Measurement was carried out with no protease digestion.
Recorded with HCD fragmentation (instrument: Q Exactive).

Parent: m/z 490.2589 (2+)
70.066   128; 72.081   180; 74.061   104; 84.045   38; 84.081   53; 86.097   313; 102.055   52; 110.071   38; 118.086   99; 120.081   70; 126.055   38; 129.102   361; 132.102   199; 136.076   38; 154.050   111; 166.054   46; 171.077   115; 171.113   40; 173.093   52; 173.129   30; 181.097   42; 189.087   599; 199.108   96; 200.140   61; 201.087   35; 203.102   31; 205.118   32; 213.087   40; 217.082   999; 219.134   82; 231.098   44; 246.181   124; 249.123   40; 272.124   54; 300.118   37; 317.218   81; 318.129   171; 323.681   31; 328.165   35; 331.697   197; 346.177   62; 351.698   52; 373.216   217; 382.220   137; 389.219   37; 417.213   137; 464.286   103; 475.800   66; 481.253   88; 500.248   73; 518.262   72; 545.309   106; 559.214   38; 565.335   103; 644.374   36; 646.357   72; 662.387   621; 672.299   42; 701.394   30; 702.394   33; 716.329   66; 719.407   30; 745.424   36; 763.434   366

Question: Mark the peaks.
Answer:
ion	m/z
y1	118.086
y2	246.181
y3	317.218
y4	464.286
y5	565.335
y6	662.387
y6^2+	331.697
y7	763.434
y7^2+	382.220
b2	217.082
b3	318.129
y6-H2O	644.374
y7-H2O	745.424
y7-H2O^2+	373.216
b3-H2O	300.118
b7-H2O	716.329
a2	189.087
precursor-H2O^2+	481.253
int(TP-CO)	171.113
int(TP-H2O)	181.097
int(TP)	199.108
int(AK)	200.140
int(ET-CO)	203.102
int(ET-H2O)	213.087
int(ET)	231.098
int(TF)	249.123
int(PTF-H2O)	328.165
int(PTF)	346.177
int(PTFA)	417.213
int(PTFAK)	545.309
imm P	70.066
imm V	72.081
imm T	74.061
imm E-H2O	84.045
imm K-NH3	84.081
imm E	102.055
imm F	120.081

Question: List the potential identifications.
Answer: SETPTFAKV
Match confidence: confident, 99%